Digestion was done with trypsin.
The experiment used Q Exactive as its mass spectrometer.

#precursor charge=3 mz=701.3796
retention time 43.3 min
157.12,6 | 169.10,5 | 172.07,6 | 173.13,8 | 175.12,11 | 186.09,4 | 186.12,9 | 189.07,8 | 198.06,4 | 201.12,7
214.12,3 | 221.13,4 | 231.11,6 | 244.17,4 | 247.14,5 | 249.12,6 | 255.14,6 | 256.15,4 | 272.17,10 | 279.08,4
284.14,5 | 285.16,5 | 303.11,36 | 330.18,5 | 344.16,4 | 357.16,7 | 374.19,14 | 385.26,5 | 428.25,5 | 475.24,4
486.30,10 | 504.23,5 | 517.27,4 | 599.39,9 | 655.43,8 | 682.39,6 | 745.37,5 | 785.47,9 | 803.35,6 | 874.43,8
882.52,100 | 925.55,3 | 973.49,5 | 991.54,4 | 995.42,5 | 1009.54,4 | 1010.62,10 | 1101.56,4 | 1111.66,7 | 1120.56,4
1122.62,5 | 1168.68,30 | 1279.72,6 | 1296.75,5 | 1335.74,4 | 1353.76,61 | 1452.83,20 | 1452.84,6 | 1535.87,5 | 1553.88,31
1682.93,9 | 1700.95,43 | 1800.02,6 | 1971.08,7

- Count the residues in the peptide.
  Residues: 19.

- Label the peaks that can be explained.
  172.07 = int(GN) | 173.13 = int(TV-CO) | 175.12 = y1 | 186.09 = int(GQ) | 186.12 = int(NV-CO) | 189.07 = b2 | 201.12 = int(TV) | 214.12 = int(NV) | 221.13 = int(FT-CO) | 231.11 = int(FT-H2O) | 247.14 = int(VF) | 249.12 = int(FT) | 255.14 = y2-NH3 | 272.17 = y2 | 284.14 = int(PW) | 285.16 = int(VGQ) | 303.11 = b3 | 344.16 = int(GQGT) | 385.26 = y3 | 486.30 = y4 | 599.39 = y5 | 785.47 = y6 | 882.52 = y7 | 1010.62 = y8 | 1111.66 = y9 | 1168.68 = y10 | 1279.72 = y11-NH3 | 1296.75 = y11 | 1335.74 = y12-H2O | 1353.76 = y12 | 1452.83 = y13 | 1535.87 = y14-H2O | 1553.88 = y14 | 1682.93 = y15-H2O | 1700.95 = y15 | 1800.02 = y16 | 1971.08 = y18

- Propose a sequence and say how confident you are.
  MGNVFTVGQGTKPWITLPR (secure, 99%)